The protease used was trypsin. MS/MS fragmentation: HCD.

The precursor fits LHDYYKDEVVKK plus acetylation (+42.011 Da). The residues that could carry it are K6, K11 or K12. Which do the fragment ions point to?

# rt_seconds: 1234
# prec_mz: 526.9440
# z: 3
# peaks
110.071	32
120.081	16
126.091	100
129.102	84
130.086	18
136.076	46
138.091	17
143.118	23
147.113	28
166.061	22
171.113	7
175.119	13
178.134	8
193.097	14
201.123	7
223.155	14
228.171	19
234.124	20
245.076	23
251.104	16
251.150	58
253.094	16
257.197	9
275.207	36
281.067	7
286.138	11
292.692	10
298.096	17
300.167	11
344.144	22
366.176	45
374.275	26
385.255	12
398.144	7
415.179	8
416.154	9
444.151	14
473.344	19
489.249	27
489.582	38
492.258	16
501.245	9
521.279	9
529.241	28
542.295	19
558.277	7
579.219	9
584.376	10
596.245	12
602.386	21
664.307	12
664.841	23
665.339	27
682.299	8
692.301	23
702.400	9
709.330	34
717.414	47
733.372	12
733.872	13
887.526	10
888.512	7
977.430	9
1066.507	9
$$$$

The site of modification is K6; the peptide is LHDYYK(ac)DEVVKK. y(2) at 275.207, y(3) at 374.275 and y(6) at 717.414 can be matched with the modification on K6, but not with it on K11. The ion evidence from y(1) at 147.113, y(2) at 275.207 and y(6) at 717.414 matches a modified K6 and not a modification on K12.

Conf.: 90%
Fragment assignments: 110.071 imm(H), 126.091 imm(K(ac)-NH3), 129.102 y(1)-H2O, 130.086 y(1)-NH3, 136.076 imm(Y), 143.118 imm(K(ac)), 147.113 y(1), 223.155 a(2), 251.150 b(2), 257.197 y(2)-H2O, 275.207 y(2), 292.692 y(5)-H2O++, 344.144 DEV internal, 366.176 b(3), 374.275 y(3), 415.179 K(ac)DE internal, 416.154 HDY internal, 473.344 y(4), 489.249 y(11)+++, 489.582 y(11)+++ 13C, 501.245 a(4), 529.241 b(4), 579.219 HDYY internal, 584.376 y(5)-H2O, 602.386 y(5), 664.307 a(5), 664.841 y(10)++, 665.339 y(10)++ 13C, 692.301 b(5), 717.414 y(6), 733.372 y(11)++, 733.872 y(11)++ 13C, 887.526 y(7), 977.430 b(7)